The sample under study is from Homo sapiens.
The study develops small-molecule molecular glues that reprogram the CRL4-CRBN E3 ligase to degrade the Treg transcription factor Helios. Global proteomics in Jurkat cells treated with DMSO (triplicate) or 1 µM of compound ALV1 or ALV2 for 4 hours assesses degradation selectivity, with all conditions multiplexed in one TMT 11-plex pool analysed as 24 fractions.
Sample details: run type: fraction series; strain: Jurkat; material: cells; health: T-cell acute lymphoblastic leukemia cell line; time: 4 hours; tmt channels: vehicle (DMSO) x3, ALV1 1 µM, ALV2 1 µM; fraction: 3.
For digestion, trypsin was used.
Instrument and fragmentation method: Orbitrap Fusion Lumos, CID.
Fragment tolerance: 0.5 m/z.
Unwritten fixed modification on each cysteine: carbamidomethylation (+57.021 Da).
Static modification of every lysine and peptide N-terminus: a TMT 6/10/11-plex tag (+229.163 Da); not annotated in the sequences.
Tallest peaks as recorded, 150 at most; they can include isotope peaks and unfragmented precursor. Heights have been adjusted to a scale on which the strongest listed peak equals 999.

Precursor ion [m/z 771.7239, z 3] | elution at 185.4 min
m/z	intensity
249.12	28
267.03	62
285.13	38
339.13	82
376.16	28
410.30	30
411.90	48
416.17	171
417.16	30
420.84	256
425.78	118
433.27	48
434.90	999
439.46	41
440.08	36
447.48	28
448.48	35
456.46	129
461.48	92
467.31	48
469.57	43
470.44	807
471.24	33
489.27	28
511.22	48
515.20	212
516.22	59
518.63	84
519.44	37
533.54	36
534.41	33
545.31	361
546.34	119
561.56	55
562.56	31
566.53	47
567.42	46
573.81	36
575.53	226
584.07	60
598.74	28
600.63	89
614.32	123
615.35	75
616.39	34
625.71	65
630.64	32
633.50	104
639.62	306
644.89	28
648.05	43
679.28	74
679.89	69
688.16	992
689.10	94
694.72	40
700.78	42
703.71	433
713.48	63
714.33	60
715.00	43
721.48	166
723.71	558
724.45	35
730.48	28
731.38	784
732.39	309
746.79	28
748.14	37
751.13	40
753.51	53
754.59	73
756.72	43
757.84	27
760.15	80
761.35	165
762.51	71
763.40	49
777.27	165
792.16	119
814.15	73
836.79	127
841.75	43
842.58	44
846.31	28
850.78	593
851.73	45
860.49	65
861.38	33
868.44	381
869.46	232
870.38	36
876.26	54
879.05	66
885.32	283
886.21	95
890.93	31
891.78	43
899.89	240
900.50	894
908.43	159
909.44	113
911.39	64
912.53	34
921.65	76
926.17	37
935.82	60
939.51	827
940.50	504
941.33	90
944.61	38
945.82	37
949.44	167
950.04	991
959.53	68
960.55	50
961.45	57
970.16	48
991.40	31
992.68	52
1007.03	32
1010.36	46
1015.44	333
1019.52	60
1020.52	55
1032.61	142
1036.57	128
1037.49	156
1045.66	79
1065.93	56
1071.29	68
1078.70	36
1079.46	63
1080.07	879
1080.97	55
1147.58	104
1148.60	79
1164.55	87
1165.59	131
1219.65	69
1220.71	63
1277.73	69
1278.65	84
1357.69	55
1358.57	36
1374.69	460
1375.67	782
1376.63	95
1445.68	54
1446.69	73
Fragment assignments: y2 = 285.13; y3 = 416.17; y4 = 515.20; y5 = 614.32; y6 = 761.35; y7 = 908.43; y9 = 1164.55; y11 = 1374.69; y11 2+ = 688.16; y12 = 1445.68; y12 2+ = 723.71; y13 2+ = 792.16; y15 2+ = 885.32; b3 = 545.31; b5 = 731.38; b6 = 868.44; b6 2+ = 434.90; b7 = 939.51; b7 2+ = 470.44; b9 2+ = 575.53; b11 2+ = 703.71; b12 2+ = 777.27; b13 2+ = 850.78; b14 2+ = 899.89; b15 2+ = 949.44; b16 2+ = 1015.44; b10 2+ or y10 2+ = 639.62; b8 or y8 = 1036.57; y3 isotope = 417.16; y4 isotope = 516.22; b3 isotope = 546.34; b5 isotope = 732.39; y6 isotope = 762.51; b6 isotope = 869.46; y7 isotope = 909.44; b7 isotope = 940.50
Assignment: SLDADHAPLQQFFVVMEH
Est. probability: 0.99
Alternative assignments: none close
PTMs: only the fixed ones
Chemical formula: C102[13C]4H158N25[15N]O30S
Calculated mass: 2312.1462 Da
Precursor error: +1.6 ppm
Matched intensity: 53%
Cleavages seen: 11 of 17
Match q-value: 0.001
Source protein: RUN and FYVE domain-containing protein 1 (RUFY1, Q96T51)
Measured neutral mass: 2312.150 Da